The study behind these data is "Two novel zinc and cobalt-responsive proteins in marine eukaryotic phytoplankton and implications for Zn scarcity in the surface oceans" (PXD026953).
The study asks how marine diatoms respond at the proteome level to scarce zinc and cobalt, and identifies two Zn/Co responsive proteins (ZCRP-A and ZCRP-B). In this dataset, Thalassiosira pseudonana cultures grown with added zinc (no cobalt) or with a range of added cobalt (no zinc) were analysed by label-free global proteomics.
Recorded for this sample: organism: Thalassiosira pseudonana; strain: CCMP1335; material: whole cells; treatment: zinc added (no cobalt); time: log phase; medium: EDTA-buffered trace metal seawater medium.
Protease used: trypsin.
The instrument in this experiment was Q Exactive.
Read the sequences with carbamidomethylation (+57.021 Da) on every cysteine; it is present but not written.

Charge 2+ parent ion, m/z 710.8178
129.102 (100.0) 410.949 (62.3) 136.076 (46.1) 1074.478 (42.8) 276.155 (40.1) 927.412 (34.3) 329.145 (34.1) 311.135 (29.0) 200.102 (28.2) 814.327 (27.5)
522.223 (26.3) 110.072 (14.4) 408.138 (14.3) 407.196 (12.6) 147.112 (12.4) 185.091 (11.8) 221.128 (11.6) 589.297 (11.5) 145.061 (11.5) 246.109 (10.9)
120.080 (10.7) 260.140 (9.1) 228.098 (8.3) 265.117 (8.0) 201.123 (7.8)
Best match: SGTTFLYEDMKE
Probability: 0.99
Molecular formula: C62H93N13O23S
Precursor error: -1.2 ppm
Share of listed intensity explained: 53%
Bond coverage: 8 of 11
Protein match: Ubiquitin-like domain-containing protein (THAPSDRAFT_40669, B8C272)
Observed mass: 1419.621 Da
Residues whose order the peaks leave open: S1-G2, Y7-E8, K11-E12
Peak assignments: 276.16 -> y_2 | 407.20 -> y_3 | 522.22 -> y_4 | 814.33 -> y_6 | 927.41 -> y_7 | 1074.48 -> y_8 | 145.06 -> b_2 | 246.11 -> b_3 | 228.10 -> b_3-H2O | 329.15 -> b_4-H2O | 589.30 -> b_6-H2O | 408.14 -> YED internal | 120.08 -> imm(F) | 136.08 -> imm(Y)